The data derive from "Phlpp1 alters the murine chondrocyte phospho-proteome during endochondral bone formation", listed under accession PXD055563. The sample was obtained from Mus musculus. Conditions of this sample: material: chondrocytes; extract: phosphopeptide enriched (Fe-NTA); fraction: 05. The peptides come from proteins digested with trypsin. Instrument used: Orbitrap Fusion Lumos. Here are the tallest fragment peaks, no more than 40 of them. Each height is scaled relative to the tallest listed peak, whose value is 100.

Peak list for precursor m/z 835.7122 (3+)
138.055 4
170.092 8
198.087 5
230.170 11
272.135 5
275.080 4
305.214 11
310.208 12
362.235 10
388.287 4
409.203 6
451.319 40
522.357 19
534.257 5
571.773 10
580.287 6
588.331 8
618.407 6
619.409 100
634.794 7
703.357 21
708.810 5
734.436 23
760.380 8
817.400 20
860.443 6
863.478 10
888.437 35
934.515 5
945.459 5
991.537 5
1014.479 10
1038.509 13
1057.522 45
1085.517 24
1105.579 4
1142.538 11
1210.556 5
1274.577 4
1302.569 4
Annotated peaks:
ion	m/z
y3	619.409
y1	451.319
b7	888.437
b10-H3PO4	1085.517
y4	734.436
b4	703.357
b6	817.400
y2	522.357
y3²⁺	310.208
b11-H3PO4	1142.538
whole tag	305.214
y5	863.478
b1	362.235
b9-H3PO4	1014.479
b3	588.331
b5	760.380
a7	860.443
y7	991.537
b8	945.459
y6	934.515
y9	1105.579
b12-H3PO4	1302.569
int. GC[+57.0215]G	275.080
Likeliest peptide: [+304.2071]-GPEDGGAGS[+79.9663]AGC[+57.0215]GGGAEDPAK[+304.2071] (confident, 99%)
Elemental formula: C86[13C]14H160N25[15N]4O41PS
Monoisotopic mass: 2504.1136 Da
Error: +0.5 ppm
Share of listed intensity explained: 73%
Bond coverage: 15 of 20
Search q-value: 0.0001
From protein: Pituitary homeobox 1 (Pitx1, P70314)
Position in protein: 66-86
Species: Mus musculus
Measured neutral mass: 2504.115 Da